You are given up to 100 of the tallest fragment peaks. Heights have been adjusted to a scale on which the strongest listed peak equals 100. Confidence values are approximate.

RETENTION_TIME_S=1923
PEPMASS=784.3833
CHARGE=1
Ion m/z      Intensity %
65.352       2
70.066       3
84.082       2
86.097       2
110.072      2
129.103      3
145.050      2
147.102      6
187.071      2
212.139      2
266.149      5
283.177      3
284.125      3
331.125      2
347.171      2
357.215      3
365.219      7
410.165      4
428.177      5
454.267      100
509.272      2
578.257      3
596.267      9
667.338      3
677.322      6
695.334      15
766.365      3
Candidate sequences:
  GEGSPPAVA | confident
Mods: none; Calculated mass: 783.3763 Da; Intensity explained: 85%; Precursor neutral mass: 783.376 Da
Matched peaks: 70.066 imm P | 187.071 b2 | 266.149 int. PPA | 331.125 b4 | 357.215 y4 | 365.219 int. PPAV | 410.165 b5-18 | 428.177 b5 | 454.267 y5 | 578.257 b7-18 | 596.267 b7 | 667.338 a8 | 677.322 b8-18 | 695.334 b8 | 766.365 parent-18

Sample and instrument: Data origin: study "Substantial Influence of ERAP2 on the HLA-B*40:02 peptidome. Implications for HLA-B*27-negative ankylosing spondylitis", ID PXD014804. Sample from Homo sapiens. Sample details: strain: HMy2.C1R transfected with HLA-B*40:02; material: B lymphoblastoid cells; extract: HLA class I-bound peptides (W6/32 immunoaffinity, acid elution). The samples were not digested with a protease. Acquisition: HCD on Q Exactive.